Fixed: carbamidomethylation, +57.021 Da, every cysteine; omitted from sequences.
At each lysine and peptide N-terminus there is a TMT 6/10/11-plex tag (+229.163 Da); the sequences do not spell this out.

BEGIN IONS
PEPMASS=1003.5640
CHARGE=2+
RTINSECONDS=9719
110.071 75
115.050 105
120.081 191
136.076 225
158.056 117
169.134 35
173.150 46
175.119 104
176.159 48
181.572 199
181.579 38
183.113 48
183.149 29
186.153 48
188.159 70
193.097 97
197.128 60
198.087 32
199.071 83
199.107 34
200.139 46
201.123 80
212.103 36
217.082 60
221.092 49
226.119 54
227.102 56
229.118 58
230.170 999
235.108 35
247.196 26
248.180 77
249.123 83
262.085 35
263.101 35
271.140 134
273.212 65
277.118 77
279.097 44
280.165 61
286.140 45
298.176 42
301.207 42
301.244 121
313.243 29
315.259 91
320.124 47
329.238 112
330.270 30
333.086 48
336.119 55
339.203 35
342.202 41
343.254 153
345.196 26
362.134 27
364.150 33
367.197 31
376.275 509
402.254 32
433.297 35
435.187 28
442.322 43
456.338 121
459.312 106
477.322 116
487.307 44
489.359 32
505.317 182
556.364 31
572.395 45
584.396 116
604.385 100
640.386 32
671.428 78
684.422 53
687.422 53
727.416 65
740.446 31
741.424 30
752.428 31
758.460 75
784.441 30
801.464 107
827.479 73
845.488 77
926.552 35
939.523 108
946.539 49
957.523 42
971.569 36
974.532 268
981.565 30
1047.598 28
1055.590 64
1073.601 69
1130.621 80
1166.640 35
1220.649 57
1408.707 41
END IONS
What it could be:
1) VLNQLEELLSDM[Oxidation]K [90%]
Modified residues: oxidation on M12
Molecular formula: C82[13C]8H154N18[15N]2O28S
Calculated monoisotopic mass: 2005.1171 Da
Mass error: -1.8 ppm
Bonds covered: 7 of 12
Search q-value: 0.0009
Measured neutral mass: 2005.113 Da
Assignments:
- 376.275: y1
- 329.238: b1
- 442.322: b2
- 556.364: b3
- 684.422: b4
- 926.552: b6
- 1055.590: b7
- 459.312: y2-CH4SO
- 301.244: a1
- 971.569: precursor-CH4SO++
- 230.170: whole tag
Likely also present: ILQSSSEVGYDAMLGDFVNM[Oxidation]VEK/3 at m/z 1002.84, with b2 456.338, y2 505.317, b3 584.396, y3 604.385, b4 671.428, b5 758.460, b6 845.488, b7 974.532, b8 1073.601, b9 1130.621, b11 1408.707

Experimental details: The biological material was derived from Mus musculus. Experimental condition: strain: C57BL/6J background; material: hippocampus; time: postnatal day 20; extract: total proteome (phospho-enrichment flow-through), high-pH reversed-phase fraction; tmt mix: 5 control and 5 Ndr1/2 double knockout hippocampi; fraction: high-pH fraction 4. The proteins had been digested by trypsin. These are HCD spectra acquired on Orbitrap Eclipse.